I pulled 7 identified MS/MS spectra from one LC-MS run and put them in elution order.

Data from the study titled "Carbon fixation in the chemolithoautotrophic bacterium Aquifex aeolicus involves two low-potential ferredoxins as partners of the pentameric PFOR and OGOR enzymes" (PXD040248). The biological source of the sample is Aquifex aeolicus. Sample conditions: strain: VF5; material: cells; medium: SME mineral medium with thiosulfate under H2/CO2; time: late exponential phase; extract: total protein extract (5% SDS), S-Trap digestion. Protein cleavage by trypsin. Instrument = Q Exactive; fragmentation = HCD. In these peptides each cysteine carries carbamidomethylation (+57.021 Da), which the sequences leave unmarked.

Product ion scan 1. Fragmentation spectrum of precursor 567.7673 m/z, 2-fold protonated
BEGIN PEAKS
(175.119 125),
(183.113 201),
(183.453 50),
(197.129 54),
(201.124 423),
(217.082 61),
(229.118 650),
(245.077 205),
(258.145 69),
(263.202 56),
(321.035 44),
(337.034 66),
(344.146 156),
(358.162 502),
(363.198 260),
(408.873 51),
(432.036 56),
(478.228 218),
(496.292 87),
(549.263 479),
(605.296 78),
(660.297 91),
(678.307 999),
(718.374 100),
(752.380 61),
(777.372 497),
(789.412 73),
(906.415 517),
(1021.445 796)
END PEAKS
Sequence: IDEVEADTSR
Probability correct: 99%
Peaks accounted for:
BEGIN PEAKS
(175.119 125) (y1),
(183.113 201) (none),
(183.453 50) (none),
(197.129 54) (none),
(201.124 423) (a2),
(217.082 61) (DT internal),
(229.118 650) (b2),
(245.077 205) (DE internal),
(258.145 69) (none),
(263.202 56) (none),
(321.035 44) (none),
(337.034 66) (none),
(344.146 156) (DEV internal),
(358.162 502) (b3),
(363.198 260) (y3),
(408.873 51) (none),
(432.036 56) (none),
(478.228 218) (y4),
(496.292 87) (none),
(549.263 479) (y5),
(605.296 78) (none),
(660.297 91) (y6-H2O),
(678.307 999) (y6),
(718.374 100) (none),
(752.380 61) (none),
(777.372 497) (y7),
(789.412 73) (none),
(906.415 517) (y8),
(1021.445 796) (y9)
END PEAKS

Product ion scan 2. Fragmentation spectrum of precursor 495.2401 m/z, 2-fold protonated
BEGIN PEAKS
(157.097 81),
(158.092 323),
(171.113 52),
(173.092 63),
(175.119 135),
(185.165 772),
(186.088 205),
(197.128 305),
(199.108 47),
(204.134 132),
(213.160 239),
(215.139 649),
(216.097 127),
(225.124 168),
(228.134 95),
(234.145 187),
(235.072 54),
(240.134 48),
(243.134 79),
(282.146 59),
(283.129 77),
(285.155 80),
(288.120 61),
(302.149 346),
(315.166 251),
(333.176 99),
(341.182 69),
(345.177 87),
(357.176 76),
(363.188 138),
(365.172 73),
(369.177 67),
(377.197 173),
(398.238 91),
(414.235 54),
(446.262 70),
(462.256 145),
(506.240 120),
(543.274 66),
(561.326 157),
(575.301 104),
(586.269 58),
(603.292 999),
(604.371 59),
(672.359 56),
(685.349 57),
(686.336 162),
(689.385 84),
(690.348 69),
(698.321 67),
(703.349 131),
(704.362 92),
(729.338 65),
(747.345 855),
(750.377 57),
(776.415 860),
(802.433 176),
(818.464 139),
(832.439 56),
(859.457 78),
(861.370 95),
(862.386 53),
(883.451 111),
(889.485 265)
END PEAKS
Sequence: EIGSPEAMR
Probability correct: 99%
Peaks accounted for:
BEGIN PEAKS
(157.097 81) (none),
(158.092 323) (y1-NH3),
(171.113 52) (none),
(173.092 63) (none),
(175.119 135) (y1),
(185.165 772) (none),
(186.088 205) (none),
(197.128 305) (none),
(199.108 47) (none),
(204.134 132) (none),
(213.160 239) (none),
(215.139 649) (a2),
(216.097 127) (none),
(225.124 168) (b2-H2O),
(228.134 95) (none),
(234.145 187) (none),
(235.072 54) (none),
(240.134 48) (none),
(243.134 79) (b2),
(282.146 59) (b3-H2O),
(283.129 77) (none),
(285.155 80) (none),
(288.120 61) (none),
(302.149 346) (y5++),
(315.166 251) (none),
(333.176 99) (none),
(341.182 69) (none),
(345.177 87) (none),
(357.176 76) (none),
(363.188 138) (none),
(365.172 73) (y7-H2O++),
(369.177 67) (b4-H2O),
(377.197 173) (y3),
(398.238 91) (none),
(414.235 54) (none),
(446.262 70) (none),
(462.256 145) (none),
(506.240 120) (y4),
(543.274 66) (none),
(561.326 157) (none),
(575.301 104) (none),
(586.269 58) (y5-NH3),
(603.292 999) (y5),
(604.371 59) (none),
(672.359 56) (none),
(685.349 57) (none),
(686.336 162) (none),
(689.385 84) (none),
(690.348 69) (none),
(698.321 67) (none),
(703.349 131) (none),
(704.362 92) (none),
(729.338 65) (y7-H2O),
(747.345 855) (y7),
(750.377 57) (none),
(776.415 860) (none),
(802.433 176) (none),
(818.464 139) (none),
(832.439 56) (none),
(859.457 78) (none),
(861.370 95) (none),
(862.386 53) (none),
(883.451 111) (none),
(889.485 265) (none)
END PEAKS
Likely interfering peptide: NAVQEIEGK/2 at m/z 494.26, with b2 186.088, y2 204.134, b3 285.155, y3 333.176, y4 446.262, y5 575.301, y7 802.433

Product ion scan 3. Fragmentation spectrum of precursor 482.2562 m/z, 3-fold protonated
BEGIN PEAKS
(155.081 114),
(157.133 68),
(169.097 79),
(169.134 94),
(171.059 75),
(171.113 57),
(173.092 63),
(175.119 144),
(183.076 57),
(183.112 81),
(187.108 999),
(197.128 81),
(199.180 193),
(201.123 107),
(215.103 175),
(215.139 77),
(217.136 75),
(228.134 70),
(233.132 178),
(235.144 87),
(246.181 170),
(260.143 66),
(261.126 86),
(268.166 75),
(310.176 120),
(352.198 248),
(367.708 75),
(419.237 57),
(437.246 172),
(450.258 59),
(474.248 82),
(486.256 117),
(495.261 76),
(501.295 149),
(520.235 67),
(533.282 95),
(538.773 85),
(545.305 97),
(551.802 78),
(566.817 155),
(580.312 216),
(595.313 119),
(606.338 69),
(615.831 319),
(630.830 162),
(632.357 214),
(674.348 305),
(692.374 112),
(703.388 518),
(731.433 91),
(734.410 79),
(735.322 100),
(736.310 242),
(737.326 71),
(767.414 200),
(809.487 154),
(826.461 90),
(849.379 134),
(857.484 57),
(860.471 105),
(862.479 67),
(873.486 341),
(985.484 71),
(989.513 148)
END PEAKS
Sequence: DVAGIEEVKEEVK
Probability correct: 99%
Peaks accounted for:
BEGIN PEAKS
(155.081 114) (none),
(157.133 68) (none),
(169.097 79) (none),
(169.134 94) (none),
(171.059 75) (none),
(171.113 57) (none),
(173.092 63) (none),
(175.119 144) (none),
(183.076 57) (none),
(183.112 81) (none),
(187.108 999) (a2),
(197.128 81) (none),
(199.180 193) (none),
(201.123 107) (none),
(215.103 175) (b2),
(215.139 77) (none),
(217.136 75) (none),
(228.134 70) (VAG internal),
(233.132 178) (none),
(235.144 87) (none),
(246.181 170) (y2),
(260.143 66) (none),
(261.126 86) (none),
(268.166 75) (none),
(310.176 120) (none),
(352.198 248) (none),
(367.708 75) (none),
(419.237 57) (none),
(437.246 172) (none),
(450.258 59) (none),
(474.248 82) (none),
(486.256 117) (y4-H2O),
(495.261 76) (y8++),
(501.295 149) (none),
(520.235 67) (none),
(533.282 95) (none),
(538.773 85) (none),
(545.305 97) (none),
(551.802 78) (y9++),
(566.817 155) (none),
(580.312 216) (y10++),
(595.313 119) (none),
(606.338 69) (none),
(615.831 319) (y11++),
(630.830 162) (none),
(632.357 214) (y5),
(674.348 305) (none),
(692.374 112) (none),
(703.388 518) (none),
(731.433 91) (y6),
(734.410 79) (none),
(735.322 100) (none),
(736.310 242) (none),
(737.326 71) (none),
(767.414 200) (none),
(809.487 154) (none),
(826.461 90) (none),
(849.379 134) (none),
(857.484 57) (none),
(860.471 105) (y7),
(862.479 67) (none),
(873.486 341) (none),
(985.484 71) (none),
(989.513 148) (y8)
END PEAKS

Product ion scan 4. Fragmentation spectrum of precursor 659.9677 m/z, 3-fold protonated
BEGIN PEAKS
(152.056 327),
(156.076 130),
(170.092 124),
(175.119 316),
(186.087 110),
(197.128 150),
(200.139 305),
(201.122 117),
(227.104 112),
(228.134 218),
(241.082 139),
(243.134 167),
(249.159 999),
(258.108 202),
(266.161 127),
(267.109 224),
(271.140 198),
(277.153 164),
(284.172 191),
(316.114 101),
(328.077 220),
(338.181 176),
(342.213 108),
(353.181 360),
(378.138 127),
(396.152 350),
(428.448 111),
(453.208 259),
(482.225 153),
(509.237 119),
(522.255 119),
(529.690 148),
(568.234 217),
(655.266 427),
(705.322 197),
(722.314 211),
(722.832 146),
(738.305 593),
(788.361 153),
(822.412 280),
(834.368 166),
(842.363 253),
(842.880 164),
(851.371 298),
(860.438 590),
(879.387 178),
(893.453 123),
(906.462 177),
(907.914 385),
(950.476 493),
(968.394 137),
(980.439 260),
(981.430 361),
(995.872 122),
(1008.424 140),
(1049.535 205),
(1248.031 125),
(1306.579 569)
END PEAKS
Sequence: YLEEHPEVFEYEEHK
Probability correct: 99%
Peaks accounted for:
BEGIN PEAKS
(152.056 327) (none),
(156.076 130) (none),
(170.092 124) (none),
(175.119 316) (none),
(186.087 110) (none),
(197.128 150) (none),
(200.139 305) (none),
(201.122 117) (none),
(227.104 112) (none),
(228.134 218) (none),
(241.082 139) (none),
(243.134 167) (none),
(249.159 999) (a2),
(258.108 202) (none),
(266.161 127) (y2-H2O),
(267.109 224) (none),
(271.140 198) (none),
(277.153 164) (b2),
(284.172 191) (y2),
(316.114 101) (none),
(328.077 220) (none),
(338.181 176) (none),
(342.213 108) (none),
(353.181 360) (none),
(378.138 127) (EEH-H2O internal),
(396.152 350) (EEH internal),
(428.448 111) (none),
(453.208 259) (none),
(482.225 153) (none),
(509.237 119) (LEEH internal),
(522.255 119) (none),
(529.690 148) (none),
(568.234 217) (none),
(655.266 427) (none),
(705.322 197) (y5),
(722.314 211) (none),
(722.832 146) (none),
(738.305 593) (none),
(788.361 153) (none),
(822.412 280) (none),
(834.368 166) (y6),
(842.363 253) (y13-H2O++),
(842.880 164) (none),
(851.371 298) (y13++),
(860.438 590) (none),
(879.387 178) (none),
(893.453 123) (none),
(906.462 177) (none),
(907.914 385) (y14++),
(950.476 493) (none),
(968.394 137) (none),
(980.439 260) (none),
(981.430 361) (y7),
(995.872 122) (none),
(1008.424 140) (none),
(1049.535 205) (none),
(1248.031 125) (none),
(1306.579 569) (y10)
END PEAKS

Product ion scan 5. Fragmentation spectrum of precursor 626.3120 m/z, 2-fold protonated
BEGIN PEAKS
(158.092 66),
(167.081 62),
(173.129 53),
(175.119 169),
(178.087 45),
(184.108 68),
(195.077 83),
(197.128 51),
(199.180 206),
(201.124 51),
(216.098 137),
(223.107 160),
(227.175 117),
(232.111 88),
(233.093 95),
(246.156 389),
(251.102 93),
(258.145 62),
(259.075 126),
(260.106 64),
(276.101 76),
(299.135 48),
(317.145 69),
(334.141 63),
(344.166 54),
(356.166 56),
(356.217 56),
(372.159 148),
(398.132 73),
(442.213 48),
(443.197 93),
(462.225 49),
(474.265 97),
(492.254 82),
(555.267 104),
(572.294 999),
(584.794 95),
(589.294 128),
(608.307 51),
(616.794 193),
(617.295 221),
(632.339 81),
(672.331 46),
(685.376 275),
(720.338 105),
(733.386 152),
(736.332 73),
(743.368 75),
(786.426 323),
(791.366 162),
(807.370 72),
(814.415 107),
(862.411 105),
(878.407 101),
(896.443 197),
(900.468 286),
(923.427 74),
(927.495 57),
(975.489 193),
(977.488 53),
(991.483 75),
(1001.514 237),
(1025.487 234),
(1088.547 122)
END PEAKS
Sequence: YSTNTLPNWR
Probability correct: 99%
Peaks accounted for:
BEGIN PEAKS
(158.092 66) (y1-NH3),
(167.081 62) (none),
(173.129 53) (none),
(175.119 169) (y1),
(178.087 45) (none),
(184.108 68) (none),
(195.077 83) (none),
(197.128 51) (none),
(199.180 206) (none),
(201.124 51) (none),
(216.098 137) (TN internal),
(223.107 160) (a2),
(227.175 117) (none),
(232.111 88) (none),
(233.093 95) (b2-H2O),
(246.156 389) (none),
(251.102 93) (b2),
(258.145 62) (none),
(259.075 126) (none),
(260.106 64) (none),
(276.101 76) (none),
(299.135 48) (TNT-H2O internal),
(317.145 69) (TNT internal),
(334.141 63) (b3-H2O),
(344.166 54) (none),
(356.166 56) (none),
(356.217 56) (none),
(372.159 148) (none),
(398.132 73) (none),
(442.213 48) (none),
(443.197 93) (none),
(462.225 49) (none),
(474.265 97) (none),
(492.254 82) (y8-H2O++),
(555.267 104) (y4-NH3),
(572.294 999) (y4),
(584.794 95) (none),
(589.294 128) (none),
(608.307 51) (none),
(616.794 193) (none),
(617.295 221) (none),
(632.339 81) (none),
(672.331 46) (none),
(685.376 275) (y5),
(720.338 105) (none),
(733.386 152) (none),
(736.332 73) (none),
(743.368 75) (none),
(786.426 323) (y6),
(791.366 162) (none),
(807.370 72) (none),
(814.415 107) (none),
(862.411 105) (none),
(878.407 101) (none),
(896.443 197) (none),
(900.468 286) (y7),
(923.427 74) (none),
(927.495 57) (none),
(975.489 193) (none),
(977.488 53) (none),
(991.483 75) (none),
(1001.514 237) (y8),
(1025.487 234) (none),
(1088.547 122) (y9)
END PEAKS
Likely interfering peptide: QM(+15.99)LAAMDIDAR/2 at m/z 625.80, with y2 246.156, b2 276.101, y4 474.265, y5 589.294, y6 720.338, y7 791.366, y8 862.411, y9 975.489

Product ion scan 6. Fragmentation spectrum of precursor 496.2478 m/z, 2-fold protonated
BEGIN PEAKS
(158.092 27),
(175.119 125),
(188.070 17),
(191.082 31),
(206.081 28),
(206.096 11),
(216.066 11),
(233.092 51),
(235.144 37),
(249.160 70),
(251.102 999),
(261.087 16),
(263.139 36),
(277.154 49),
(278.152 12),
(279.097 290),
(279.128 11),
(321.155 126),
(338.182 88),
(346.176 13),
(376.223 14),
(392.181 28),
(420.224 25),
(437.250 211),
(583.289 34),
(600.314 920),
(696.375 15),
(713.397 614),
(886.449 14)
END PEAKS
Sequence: DYIYVYR
Probability correct: 99%
Peaks accounted for:
BEGIN PEAKS
(158.092 27) (y1-NH3),
(175.119 125) (y1),
(188.070 17) (none),
(191.082 31) (none),
(206.081 28) (none),
(206.096 11) (none),
(216.066 11) (none),
(233.092 51) (none),
(235.144 37) (YV-CO internal),
(249.160 70) (YI-CO internal),
(251.102 999) (a2),
(261.087 16) (b2-H2O),
(263.139 36) (YV internal),
(277.154 49) (YI internal),
(278.152 12) (none),
(279.097 290) (b2),
(279.128 11) (none),
(321.155 126) (y2-NH3),
(338.182 88) (y2),
(346.176 13) (none),
(376.223 14) (IYV internal),
(392.181 28) (b3),
(420.224 25) (y3-NH3),
(437.250 211) (y3),
(583.289 34) (y4-NH3),
(600.314 920) (y4),
(696.375 15) (y5-NH3),
(713.397 614) (y5),
(886.449 14) (none)
END PEAKS

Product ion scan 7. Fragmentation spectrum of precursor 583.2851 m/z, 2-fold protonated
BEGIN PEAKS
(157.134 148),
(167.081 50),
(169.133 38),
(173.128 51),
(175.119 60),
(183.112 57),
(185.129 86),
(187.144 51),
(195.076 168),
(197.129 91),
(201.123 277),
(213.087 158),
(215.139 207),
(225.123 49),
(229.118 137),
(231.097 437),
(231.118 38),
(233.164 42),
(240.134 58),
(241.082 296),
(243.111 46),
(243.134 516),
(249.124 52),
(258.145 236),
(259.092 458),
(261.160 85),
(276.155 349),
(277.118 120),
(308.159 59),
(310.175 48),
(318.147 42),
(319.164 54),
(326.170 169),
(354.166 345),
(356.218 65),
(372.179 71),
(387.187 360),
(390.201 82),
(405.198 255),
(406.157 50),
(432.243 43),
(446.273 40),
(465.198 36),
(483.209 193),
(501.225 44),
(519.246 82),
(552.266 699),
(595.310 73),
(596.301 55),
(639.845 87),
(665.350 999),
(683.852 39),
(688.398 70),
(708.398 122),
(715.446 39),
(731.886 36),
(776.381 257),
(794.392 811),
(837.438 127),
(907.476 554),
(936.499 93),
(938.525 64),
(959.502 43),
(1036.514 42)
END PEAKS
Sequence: EELELFEEK
Probability correct: 99%
Peaks accounted for:
BEGIN PEAKS
(157.134 148) (none),
(167.081 50) (none),
(169.133 38) (none),
(173.128 51) (none),
(175.119 60) (none),
(183.112 57) (none),
(185.129 86) (none),
(187.144 51) (none),
(195.076 168) (none),
(197.129 91) (none),
(201.123 277) (none),
(213.087 158) (none),
(215.139 207) (EL-CO internal),
(225.123 49) (EL-H2O internal),
(229.118 137) (none),
(231.097 437) (a2),
(231.118 38) (none),
(233.164 42) (LF-CO internal),
(240.134 58) (none),
(241.082 296) (b2-H2O),
(243.111 46) (none),
(243.134 516) (EL internal),
(249.124 52) (FE-CO internal),
(258.145 236) (y2-H2O),
(259.092 458) (b2),
(261.160 85) (LF internal),
(276.155 349) (y2),
(277.118 120) (FE internal),
(308.159 59) (none),
(310.175 48) (none),
(318.147 42) (none),
(319.164 54) (none),
(326.170 169) (none),
(354.166 345) (b3-H2O),
(356.218 65) (LEL internal),
(372.179 71) (b3),
(387.187 360) (y3-H2O),
(390.201 82) (ELF internal),
(405.198 255) (y3),
(406.157 50) (none),
(432.243 43) (none),
(446.273 40) (none),
(465.198 36) (none),
(483.209 193) (b4-H2O),
(501.225 44) (none),
(519.246 82) (ELFE internal),
(552.266 699) (y4),
(595.310 73) (none),
(596.301 55) (none),
(639.845 87) (none),
(665.350 999) (y5),
(683.852 39) (none),
(688.398 70) (none),
(708.398 122) (none),
(715.446 39) (none),
(731.886 36) (none),
(776.381 257) (y6-H2O),
(794.392 811) (y6),
(837.438 127) (none),
(907.476 554) (y7),
(936.499 93) (none),
(938.525 64) (none),
(959.502 43) (none),
(1036.514 42) (y8)
END PEAKS
Likely interfering peptide: EVVELYLGDK/2 at m/z 582.81, with b2 229.118, y3 319.164, y4 432.243, y5 595.310, y7 837.438, y8 936.499